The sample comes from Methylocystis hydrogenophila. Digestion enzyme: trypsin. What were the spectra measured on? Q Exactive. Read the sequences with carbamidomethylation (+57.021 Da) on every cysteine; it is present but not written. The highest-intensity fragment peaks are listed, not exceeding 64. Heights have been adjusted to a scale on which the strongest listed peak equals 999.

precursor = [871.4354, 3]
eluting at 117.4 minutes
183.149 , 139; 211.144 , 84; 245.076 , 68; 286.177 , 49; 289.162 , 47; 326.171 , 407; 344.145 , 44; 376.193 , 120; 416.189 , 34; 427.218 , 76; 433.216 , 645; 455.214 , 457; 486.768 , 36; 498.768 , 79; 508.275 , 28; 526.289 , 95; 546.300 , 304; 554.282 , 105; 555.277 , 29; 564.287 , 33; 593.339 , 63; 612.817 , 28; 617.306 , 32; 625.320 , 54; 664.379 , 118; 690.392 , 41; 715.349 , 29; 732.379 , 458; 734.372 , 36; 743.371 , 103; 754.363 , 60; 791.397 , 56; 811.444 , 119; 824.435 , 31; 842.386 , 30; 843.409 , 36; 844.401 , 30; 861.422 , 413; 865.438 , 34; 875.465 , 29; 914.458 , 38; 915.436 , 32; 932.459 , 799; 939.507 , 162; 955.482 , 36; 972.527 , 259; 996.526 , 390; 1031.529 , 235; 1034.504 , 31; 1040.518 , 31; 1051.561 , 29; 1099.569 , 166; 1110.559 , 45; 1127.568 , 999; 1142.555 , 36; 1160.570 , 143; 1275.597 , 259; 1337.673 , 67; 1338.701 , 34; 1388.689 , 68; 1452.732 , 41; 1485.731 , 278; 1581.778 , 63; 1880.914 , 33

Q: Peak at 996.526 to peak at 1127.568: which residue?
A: The residue matching the gap of 131.042 is methionine (M), residue mass 131.040.

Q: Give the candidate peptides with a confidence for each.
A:
1. TALVAHAFQGMPLDEVAEWLGSNR [almost certain, 99%]

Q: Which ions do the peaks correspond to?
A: y2 (289.162), y3 (376.193), y4 (433.216), y5 (546.300), y6 (732.379), y7 (861.422), y8 (932.459), y9 (1031.529), y10 (1160.570), y11 (1275.597), y12 (1388.689), y13 (1485.731), y13++ (743.371), b3 (286.177), b6 (593.339), b7 (664.379), b8 (811.444), b9 (939.507), b10 (996.526), b10++ (498.768), b11 (1127.568), b11++ (564.287), b12++ (612.817), b14 (1452.732), b15 (1581.778), b15++ (791.397), b18 (1880.914), y4-NH3 (416.189), y6-NH3 (715.349), y7-H2O (843.409), y7-NH3 (844.401), y8-NH3 (915.436), y10-H2O (1142.555), y13-H2O++ (734.372), b11-H2O++ (555.277), a11 (1099.569), p-H2O+++ (865.438), int(PL-CO) (183.149), int(PL) (211.144), int(DE) (245.076), int(PLD) (326.171), int(DEV) (344.145), int(PLDE) (455.214), int(PLDEV) (554.282), int(PLDEVA) (625.320)

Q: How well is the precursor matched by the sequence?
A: The theoretical m/z is 871.4357, which gives an error of -0.4 ppm.